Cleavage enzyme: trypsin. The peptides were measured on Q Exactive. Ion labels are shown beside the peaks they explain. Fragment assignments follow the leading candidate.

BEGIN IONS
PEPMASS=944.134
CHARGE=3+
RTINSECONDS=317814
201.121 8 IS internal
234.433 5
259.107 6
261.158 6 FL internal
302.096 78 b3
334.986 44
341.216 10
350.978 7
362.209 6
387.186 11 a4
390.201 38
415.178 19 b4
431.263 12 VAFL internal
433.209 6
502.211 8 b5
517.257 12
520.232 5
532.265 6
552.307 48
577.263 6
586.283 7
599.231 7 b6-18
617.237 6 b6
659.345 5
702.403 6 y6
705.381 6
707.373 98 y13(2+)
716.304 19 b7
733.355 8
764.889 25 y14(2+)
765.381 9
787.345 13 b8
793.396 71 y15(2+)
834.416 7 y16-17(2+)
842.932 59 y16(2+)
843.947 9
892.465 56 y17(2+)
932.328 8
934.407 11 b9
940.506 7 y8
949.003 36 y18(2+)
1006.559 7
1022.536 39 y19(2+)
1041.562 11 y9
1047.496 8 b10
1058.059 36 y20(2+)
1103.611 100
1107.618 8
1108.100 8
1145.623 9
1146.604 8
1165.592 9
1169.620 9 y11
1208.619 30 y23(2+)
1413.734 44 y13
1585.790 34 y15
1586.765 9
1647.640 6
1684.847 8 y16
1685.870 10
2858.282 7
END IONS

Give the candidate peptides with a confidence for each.
DADISDVAFLVVGDPFGATTHSDLVLR
Confidence: very strong

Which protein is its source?
Diphthine methyl ester synthase (DPH5, Q9H2P9), residues 71 to 97.